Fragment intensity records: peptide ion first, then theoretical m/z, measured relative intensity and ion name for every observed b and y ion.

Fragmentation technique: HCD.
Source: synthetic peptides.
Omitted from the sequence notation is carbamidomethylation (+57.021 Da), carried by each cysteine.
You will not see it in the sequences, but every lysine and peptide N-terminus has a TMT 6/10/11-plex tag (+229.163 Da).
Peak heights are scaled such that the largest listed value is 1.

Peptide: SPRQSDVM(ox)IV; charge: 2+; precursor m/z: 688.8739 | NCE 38
118.086:0.02 [y1]; 231.170:0.09 [y2]
317.202:0.11 [b1]; 378.206:0.01 [y3]
393.227:0.02 [b5^2]; 450.740:1.00 [b6^2]
500.275:0.25 [b7^2]; 570.356:0.02 [b3]
573.792:0.44 [b8^2]; 630.334:0.06 [b9^2]
900.474:0.13 [b6]; 999.542:0.05 [b7]
1060.546:0.01 [y9]; 1146.578:0.03 [b8]

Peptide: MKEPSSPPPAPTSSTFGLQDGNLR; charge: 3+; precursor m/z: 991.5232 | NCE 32
175.119:0.07 [y1]; 288.203:0.02 [y2]
359.738:0.03 [b2^2]; 361.211:0.04 [b1]
424.259:0.36 [b3^2]; 459.267:0.58 [y4]
472.786:0.08 [b4^2]; 516.302:0.21 [b5^2]
559.818:1.00 [b6^2]; 574.294:0.08 [y5]
608.344:0.39 [b7^2]; 656.870:0.30 [b8^2]
702.353:0.10 [y6]; 705.397:0.10 [b9^2]
718.469:0.09 [b2]; 740.915:0.62 [b10^2]
746.873:0.23 [y14^2]; 782.392:0.03 [y15^2]
789.442:0.03 [b11^2]; 815.437:0.05 [y7]
830.918:0.10 [y16^2]; 839.966:0.04 [b12^2]
847.511:0.30 [b3]; 872.458:0.25 [y8]
879.444:0.93 [y17^2]; 883.482:0.03 [b13^2]
926.998:0.02 [b14^2]; 927.971:0.80 [y18^2]
944.564:0.02 [b4]; 971.487:0.02 [y19^2]
977.521:0.03 [b15^2]; 1019.527:0.17 [y9]
1031.596:0.19 [b5]; 1051.056:0.01 [b16^2]
1079.566:0.02 [b17^2]; 1118.628:0.78 [b6]
1120.575:0.16 [y10]; 1207.607:0.12 [y11]
1215.681:0.03 [b7]; 1257.651:0.02 [b20^2]
1294.639:0.15 [y12]; 1395.686:0.09 [y13]
1399.725:0.01 [b23^2]; 1480.823:0.14 [b10]
1492.739:0.55 [y14]; 1563.776:0.10 [y15]
1660.829:0.30 [y16]; 1757.882:0.18 [y17]
1854.934:0.04 [y18]

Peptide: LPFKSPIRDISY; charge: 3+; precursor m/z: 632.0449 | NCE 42
182.081:0.15 [y1]; 269.113:0.13 [y2]
343.254:0.76 [b1]; 440.307:0.03 [b2]
472.820:0.26 [b4^2]; 516.336:0.43 [b5^2]
587.375:0.04 [b3]; 621.405:0.14 [b7^2]
653.325:0.05 [y5]; 654.380:0.06 [y9^2]
727.914:0.08 [y10^2]; 756.969:0.03 [b9^2]
766.409:0.02 [y6]; 776.440:1.00 [y11^2]
863.462:0.19 [y7]; 950.494:0.19 [y8]
1031.665:0.02 [b5]; 1307.752:0.03 [y9]
1454.820:0.03 [y10]; 1551.873:0.06 [y11]